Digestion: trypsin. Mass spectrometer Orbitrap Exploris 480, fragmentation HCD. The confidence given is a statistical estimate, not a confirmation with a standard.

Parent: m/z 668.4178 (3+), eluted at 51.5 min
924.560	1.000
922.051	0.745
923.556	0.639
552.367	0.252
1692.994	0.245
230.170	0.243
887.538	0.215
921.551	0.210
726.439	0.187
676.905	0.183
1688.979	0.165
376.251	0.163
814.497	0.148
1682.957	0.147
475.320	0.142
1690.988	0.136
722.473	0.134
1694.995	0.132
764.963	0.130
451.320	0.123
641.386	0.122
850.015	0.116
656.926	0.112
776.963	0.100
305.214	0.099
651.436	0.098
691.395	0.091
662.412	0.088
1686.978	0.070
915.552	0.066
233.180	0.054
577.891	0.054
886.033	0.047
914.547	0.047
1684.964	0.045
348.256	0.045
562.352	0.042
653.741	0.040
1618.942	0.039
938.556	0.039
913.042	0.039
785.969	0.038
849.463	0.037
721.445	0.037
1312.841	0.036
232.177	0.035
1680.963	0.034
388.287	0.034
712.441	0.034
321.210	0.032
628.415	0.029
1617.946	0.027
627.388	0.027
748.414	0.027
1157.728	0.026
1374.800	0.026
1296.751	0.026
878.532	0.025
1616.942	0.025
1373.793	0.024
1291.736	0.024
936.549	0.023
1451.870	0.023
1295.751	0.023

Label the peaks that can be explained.
451.320 (y1), 552.367 (y2), 651.436 (y3), 722.473 (y4), 577.891 (y5^2+), 628.415 (y6^2+), 1312.841 (y7), 656.926 (y7^2+), 721.445 (y8^2+), 764.963 (y9^2+), 814.497 (y10^2+), 376.251 (b1), 475.320 (b2), 562.352 (b3), 691.395 (b4), 748.414 (b5), 849.463 (b6), 641.386 (b7^2+), 676.905 (b8^2+), 1451.870 (b9), 726.439 (b9^2+), 776.963 (b10^2+), 712.441 (y8-18^2+), 348.256 (a1), 662.412 (parent-18^3+), 305.214 (intact tag)

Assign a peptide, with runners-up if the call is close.
(tmtpro)-AVSEGTK(tmtpro)AVTK(tmtpro) (firm, 99%)

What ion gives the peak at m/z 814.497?
What appears at m/z 814.497 is y10^2+, namely the last 10 residues (VSEGTKAVTK), charge 2+.

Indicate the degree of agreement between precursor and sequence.
theoretical_mz=668.4154; error=+3.6 ppm.

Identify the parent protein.
Histone H2B type 3-B (H2BC26, Q8N257), residues 111 to 121; it is shared, with other genes numbering 15.

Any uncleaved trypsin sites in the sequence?
Uncut after K7; total 1.